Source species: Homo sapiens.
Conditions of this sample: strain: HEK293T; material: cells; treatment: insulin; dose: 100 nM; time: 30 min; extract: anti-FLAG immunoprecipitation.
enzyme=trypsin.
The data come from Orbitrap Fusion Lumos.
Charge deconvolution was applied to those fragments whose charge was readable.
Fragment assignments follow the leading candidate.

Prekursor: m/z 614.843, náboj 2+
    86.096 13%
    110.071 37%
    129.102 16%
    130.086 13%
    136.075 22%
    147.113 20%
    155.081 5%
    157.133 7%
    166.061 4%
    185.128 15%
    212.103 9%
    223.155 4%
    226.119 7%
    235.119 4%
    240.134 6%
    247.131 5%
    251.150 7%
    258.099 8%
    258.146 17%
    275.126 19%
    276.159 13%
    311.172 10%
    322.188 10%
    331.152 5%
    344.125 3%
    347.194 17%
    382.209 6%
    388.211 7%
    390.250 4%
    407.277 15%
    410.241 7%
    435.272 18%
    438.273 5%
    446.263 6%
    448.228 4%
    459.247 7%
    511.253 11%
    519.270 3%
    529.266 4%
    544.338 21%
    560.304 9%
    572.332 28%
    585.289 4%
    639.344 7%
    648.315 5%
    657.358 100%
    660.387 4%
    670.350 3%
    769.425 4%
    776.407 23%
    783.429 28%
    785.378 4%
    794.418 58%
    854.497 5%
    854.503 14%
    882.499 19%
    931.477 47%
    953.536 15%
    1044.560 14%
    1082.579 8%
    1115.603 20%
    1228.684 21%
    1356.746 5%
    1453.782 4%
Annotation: 147.113 is y1 +K; 347.194 is y3 +EA; 446.263 is y4 +V; 1115.603 is y10; 783.429 is b7; 882.499 is b8 +V; 1082.579 is b10 +EA; 129.102 is y1-18; 130.086 is y1-17; 854.503 is a8; 1228.684 is precursor; 86.096 is immonium L/I
Match: IKLSDEPVEAK (low, 55%)
Measured neutral mass: 1227.671 Da